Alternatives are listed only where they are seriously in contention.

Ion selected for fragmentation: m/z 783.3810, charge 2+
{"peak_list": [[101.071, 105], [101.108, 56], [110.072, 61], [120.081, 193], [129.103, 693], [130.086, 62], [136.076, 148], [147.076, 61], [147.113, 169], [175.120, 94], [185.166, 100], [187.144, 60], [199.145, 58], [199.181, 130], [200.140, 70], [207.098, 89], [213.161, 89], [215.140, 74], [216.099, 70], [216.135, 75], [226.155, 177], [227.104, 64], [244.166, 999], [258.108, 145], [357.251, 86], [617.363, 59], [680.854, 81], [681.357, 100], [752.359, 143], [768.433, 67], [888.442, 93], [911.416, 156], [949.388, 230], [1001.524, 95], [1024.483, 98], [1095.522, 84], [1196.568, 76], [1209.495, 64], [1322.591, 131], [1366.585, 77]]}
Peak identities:
m/z 147.113: y1
m/z 244.166: y2
m/z 357.251: y3
m/z 617.363: y5
m/z 200.140: b2
m/z 949.388: b8
m/z 1209.495: b10
m/z 1322.591: b11
m/z 129.103: y1-H2O
m/z 130.086: y1-NH3
m/z 226.155: y2-H2O
m/z 101.108: a1
m/z 120.081: immonium F
m/z 136.076: immonium Y
Peptide: KAFDDEENPYLPK [probable]
PTMs: none
Explained intensity: 57%
Bond coverage: 5 of 12

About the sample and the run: In terms of species, the sample is from Marchantia polymorpha. The peptides come from proteins digested with trypsin. Spectra were recorded on Q Exactive using HCD fragmentation.